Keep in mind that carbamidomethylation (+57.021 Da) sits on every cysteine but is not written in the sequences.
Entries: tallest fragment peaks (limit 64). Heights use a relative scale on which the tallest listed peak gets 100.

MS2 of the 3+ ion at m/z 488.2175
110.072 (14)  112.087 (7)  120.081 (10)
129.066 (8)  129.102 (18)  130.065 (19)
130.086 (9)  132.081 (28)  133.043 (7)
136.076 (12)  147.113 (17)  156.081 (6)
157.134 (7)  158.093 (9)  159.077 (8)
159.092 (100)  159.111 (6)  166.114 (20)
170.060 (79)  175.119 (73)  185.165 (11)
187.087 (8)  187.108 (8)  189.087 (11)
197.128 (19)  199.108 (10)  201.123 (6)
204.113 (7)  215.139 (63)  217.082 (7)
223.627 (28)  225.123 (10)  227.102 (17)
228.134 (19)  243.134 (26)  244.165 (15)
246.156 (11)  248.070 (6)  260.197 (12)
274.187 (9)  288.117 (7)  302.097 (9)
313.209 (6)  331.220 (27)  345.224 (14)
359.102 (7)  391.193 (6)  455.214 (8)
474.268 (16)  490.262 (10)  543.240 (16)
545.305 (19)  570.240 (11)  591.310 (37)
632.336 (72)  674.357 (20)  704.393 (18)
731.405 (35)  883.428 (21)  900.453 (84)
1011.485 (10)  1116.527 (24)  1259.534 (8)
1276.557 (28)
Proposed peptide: WCSEPELDDRR (0.99)
Modified residues: only the fixed ones
Molecular formula: C60H91N19O22S
Precursor error: -0.0 ppm
Share of listed intensity explained: 39%
Backbone bonds with an ion: 7 of 10
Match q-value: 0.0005
Protein match: Cytochrome c1, heme protein, mitochondrial (LOC126910667, A0A2H1WKT8)
Position in protein: 274-284
Precursor neutral mass: 1461.631 Da
Residues the ladder does not order: S3-E4, P5-E6, L7-D8
Identified fragments: 159.092 -> immonium W, 900.453 -> y7, 175.119 -> y1, 223.627 -> y3++, 1276.557 -> y10, 331.220 -> y2, 1116.527 -> y9, 883.428 -> y7-NH3, 674.357 -> y5, 166.114 -> y2++, 570.240 -> PELDD internal, 1011.485 -> y8-H2O, 158.093 -> y1-NH3, 455.214 -> PELD internal, 1259.534 -> y10-NH3, 133.043 -> immonium C(cam), 112.087 -> immonium R-NH3, 313.209 -> y2-H2O

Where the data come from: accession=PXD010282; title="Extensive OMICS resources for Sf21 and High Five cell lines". The study covers Spodoptera frugiperda and Trichoplusia ni. Enzyme used for proteolysis: trypsin. Fragment peaks have been charge-reduced to 1+ wherever their charge could be determined.